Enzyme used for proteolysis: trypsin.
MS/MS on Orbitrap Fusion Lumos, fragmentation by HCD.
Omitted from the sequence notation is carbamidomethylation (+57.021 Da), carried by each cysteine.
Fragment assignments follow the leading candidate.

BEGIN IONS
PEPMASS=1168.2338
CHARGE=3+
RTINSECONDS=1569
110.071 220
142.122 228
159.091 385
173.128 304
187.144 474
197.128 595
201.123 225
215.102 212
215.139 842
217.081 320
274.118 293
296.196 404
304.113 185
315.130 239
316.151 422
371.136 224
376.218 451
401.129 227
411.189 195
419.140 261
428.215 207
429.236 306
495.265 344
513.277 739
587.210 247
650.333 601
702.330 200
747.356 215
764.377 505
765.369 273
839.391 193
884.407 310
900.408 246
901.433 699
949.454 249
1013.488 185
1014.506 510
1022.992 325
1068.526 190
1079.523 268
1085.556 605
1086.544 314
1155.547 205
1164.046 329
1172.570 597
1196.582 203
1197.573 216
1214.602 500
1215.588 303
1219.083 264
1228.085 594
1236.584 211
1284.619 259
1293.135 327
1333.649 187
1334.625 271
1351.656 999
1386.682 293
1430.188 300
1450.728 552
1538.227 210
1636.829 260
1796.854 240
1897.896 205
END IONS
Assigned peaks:
y11	1351.656
b2	215.139
y4	513.277
y7	901.433
y9	1085.556
y5	650.333
y20^2	1172.570
b2-H2O	197.128
y21-NH3^2	1228.085
y12	1450.728
y8	1014.506
y6	764.377
y10	1214.602
a2	187.144
y3	376.218
int. TVD	316.151
b3-H2O	296.196
immonium W	159.091
y4-H2O	495.265
y20-NH3^2	1164.046
y22^2	1293.135
y17^2	1022.992
int. DT	217.081
y7-NH3	884.407
b4	429.236
int. TV-CO	173.128
int. SW	274.118
y11-NH3	1334.625
y18^2	1079.523
int. DTDS	419.140
y14	1636.829
y22-NH3^2	1284.619
y16^2	949.454
b8-H2O	900.408
y15	1796.854
int. QGE	315.130
int. TV	201.123
immonium H	110.071
y10-NH3	1197.573
y6-NH3	747.356
int. VD	215.102
y21^2	1236.584
int. LQGE	428.215
y16	1897.896
y10-H2O	1196.582
y9-NH3	1068.526
y11-H2O	1333.649
int. TDS	304.113
b9-H2O	1013.488
Peptide: LTVDTDSWLQGEIFTCSVVHEALHNHHTQK (0.99)
Modified residues: only the fixed ones
Calculated monoisotopic mass: 3501.6736 Da
Precursor mass error: +1.7 ppm
Share of listed intensity explained: 83%
Cleavages seen: 20 of 29
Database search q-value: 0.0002
Precursor neutral mass: 3501.680 Da